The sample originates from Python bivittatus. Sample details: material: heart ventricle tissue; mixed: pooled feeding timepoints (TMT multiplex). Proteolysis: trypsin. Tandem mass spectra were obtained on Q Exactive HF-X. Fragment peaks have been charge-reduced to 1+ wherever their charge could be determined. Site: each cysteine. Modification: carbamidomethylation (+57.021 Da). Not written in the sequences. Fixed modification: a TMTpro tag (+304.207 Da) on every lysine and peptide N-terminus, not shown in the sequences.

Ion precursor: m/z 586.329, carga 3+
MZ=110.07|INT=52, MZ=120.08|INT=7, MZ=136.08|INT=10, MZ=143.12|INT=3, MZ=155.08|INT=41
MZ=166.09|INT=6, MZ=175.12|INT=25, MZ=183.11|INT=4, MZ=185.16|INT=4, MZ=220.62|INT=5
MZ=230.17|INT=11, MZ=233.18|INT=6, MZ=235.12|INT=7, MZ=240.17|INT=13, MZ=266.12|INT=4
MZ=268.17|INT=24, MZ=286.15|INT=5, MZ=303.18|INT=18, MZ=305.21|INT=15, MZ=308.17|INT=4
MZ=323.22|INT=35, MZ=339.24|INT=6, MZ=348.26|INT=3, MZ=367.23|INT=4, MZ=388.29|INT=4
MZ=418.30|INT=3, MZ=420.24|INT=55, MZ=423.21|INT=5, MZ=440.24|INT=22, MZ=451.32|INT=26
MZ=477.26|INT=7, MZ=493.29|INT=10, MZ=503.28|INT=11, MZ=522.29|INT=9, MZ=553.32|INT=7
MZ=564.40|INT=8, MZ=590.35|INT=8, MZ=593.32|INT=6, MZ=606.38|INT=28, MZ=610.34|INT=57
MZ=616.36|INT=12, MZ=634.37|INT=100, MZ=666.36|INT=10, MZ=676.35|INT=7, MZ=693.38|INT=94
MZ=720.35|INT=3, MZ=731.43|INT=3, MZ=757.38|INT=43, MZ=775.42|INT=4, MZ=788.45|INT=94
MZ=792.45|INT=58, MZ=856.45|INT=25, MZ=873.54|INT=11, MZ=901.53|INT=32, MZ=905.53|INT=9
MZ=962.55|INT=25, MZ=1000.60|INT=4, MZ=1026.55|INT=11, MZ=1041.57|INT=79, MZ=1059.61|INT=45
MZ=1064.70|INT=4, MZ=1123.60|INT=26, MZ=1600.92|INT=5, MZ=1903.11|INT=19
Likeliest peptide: DTLPGLVM[Oxidation]GLHQR
Confidence: very strong, 99%
PTMs: oxidation on M8
Elemental formula: C70[13C]7H130N20[15N]2O22S
Bonds covered: 11 of 12
From protein: Coagulation factor VIII (F8, A0A9F2WEQ9)
Residues: 1667-1679
Order not fixed by the main ion series: T2-L3
What each peak is:
| m/z | ion |
|---|---|
| 634.37 | b_3 |
| 693.38 | y_6-CH4SO |
| 788.45 | b_5 |
| 792.45 | y_7-CH4SO |
| 610.34 | y_5 |
| 420.24 | b_1 |
| 110.07 | imm. H |
| 1059.61 | y_10-CH4SO |
| 757.38 | y_6 |
| 155.08 | int(PG) |
| 901.53 | b_6 |
| 606.38 | a_3 |
| 1123.60 | y_10 |
| 962.55 | y_9-CH4SO |
| 856.45 | y_7 |
| 175.12 | y_1 |
| 268.17 | int(LPG) |
| 440.24 | y_3 |
| 303.18 | y_2 |
| 305.21 | tag ion |
| 616.36 | b_3-H2O |
| 503.28 | b_2-H2O |
| 873.54 | a_6 |
| 1026.55 | y_9 |
| 493.29 | a_2 |
| 905.53 | y_8-CH4SO |
| 553.32 | y_4 |
| 593.32 | y_5-NH3 |
| 423.21 | y_3-NH3 |
| 220.62 | y_3++ |
| 286.15 | y_2-NH3 |
| 1000.60 | b_7 |
| 266.12 | int(HQ) |
| 367.23 | int(PGLV) |
| 308.17 | int(GLH) |
| 731.43 | b_4 |